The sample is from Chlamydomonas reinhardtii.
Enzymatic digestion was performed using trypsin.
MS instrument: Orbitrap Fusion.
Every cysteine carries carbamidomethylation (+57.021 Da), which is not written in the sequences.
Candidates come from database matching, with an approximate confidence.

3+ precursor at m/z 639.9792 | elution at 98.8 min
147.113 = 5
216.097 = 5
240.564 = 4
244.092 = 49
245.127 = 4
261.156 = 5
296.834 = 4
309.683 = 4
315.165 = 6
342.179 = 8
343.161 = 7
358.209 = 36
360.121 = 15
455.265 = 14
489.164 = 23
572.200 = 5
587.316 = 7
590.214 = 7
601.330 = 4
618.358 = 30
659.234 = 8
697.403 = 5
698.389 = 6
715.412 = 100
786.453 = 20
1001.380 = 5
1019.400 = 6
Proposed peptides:
1. GGEVPM[Oxidation]DETSLAPPFLNK (fairly high)
Theoretical neutral mass: 1916.9190 Da
Bond coverage: 8 of 17
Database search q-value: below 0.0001
From protein: DJ-1/PfpI domain-containing protein (CHLRE_01g004950v5, A8JFZ4)
Protein positions: 50-67
Taxon: Chlamydomonas reinhardtii
Neutral mass: 1916.916 Da
Annotation: {"147.113": "y1", "216.097": "a3", "244.092": "b3", "245.127": "PF internal", "261.156": "y2", "309.683": "y5^2+", "315.165": "a4", "342.179": "PPF internal", "343.161": "b4", "358.209": "y6^2+", "360.121": "PM[Oxidation]D internal", "455.265": "PPFL internal", "489.164": "PM[Oxidation]DE internal", "590.214": "PM[Oxidation]DET internal", "601.330": "y5-17", "618.358": "y5", "698.389": "y6-17", "715.412": "y6", "786.453": "y7", "1001.380": "b10-18", "1019.400": "b10"}